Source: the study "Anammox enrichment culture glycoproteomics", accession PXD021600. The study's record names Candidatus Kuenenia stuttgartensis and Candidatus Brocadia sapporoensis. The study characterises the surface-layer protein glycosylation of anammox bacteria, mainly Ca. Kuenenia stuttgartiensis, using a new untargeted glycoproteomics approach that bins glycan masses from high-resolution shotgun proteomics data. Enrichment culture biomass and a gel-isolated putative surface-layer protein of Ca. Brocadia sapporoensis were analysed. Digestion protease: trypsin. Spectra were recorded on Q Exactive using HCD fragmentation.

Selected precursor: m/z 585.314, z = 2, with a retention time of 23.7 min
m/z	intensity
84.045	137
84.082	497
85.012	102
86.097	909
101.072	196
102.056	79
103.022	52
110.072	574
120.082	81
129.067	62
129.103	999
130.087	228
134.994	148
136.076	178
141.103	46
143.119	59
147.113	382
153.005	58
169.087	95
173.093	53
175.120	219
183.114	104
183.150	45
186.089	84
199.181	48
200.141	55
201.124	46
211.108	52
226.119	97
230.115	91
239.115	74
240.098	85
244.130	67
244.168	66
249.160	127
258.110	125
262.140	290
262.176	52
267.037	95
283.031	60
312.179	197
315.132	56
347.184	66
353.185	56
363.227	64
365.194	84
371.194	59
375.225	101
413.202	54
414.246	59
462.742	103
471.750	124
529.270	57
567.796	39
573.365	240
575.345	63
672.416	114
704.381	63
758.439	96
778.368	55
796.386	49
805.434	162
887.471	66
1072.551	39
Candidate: LNHTESLLDK
Est. probability: 99%
Chemical formula: C50H84N14O18
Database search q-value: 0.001
Measured neutral mass: 1168.613 Da
Order not fixed by the main ion series: L1-N2, S6-L7
Matched peaks:
m/z 84.045: immonium E-H2O
m/z 84.082: immonium K-NH3
m/z 86.097: immonium L/I
m/z 102.056: immonium E
m/z 110.072: immonium H
m/z 129.103: y1-H2O
m/z 130.087: y1-NH3
m/z 147.113: y1
m/z 200.141: a2
m/z 211.108: b2-NH3
m/z 244.130: y2-H2O
m/z 262.140: y2
m/z 347.184: b3-H2O
m/z 365.194: b3
m/z 375.225: y3
m/z 462.742: y8-H2O++
m/z 471.750: y8++
m/z 575.345: y5
m/z 704.381: y6
m/z 778.368: b7-NH3
m/z 805.434: y7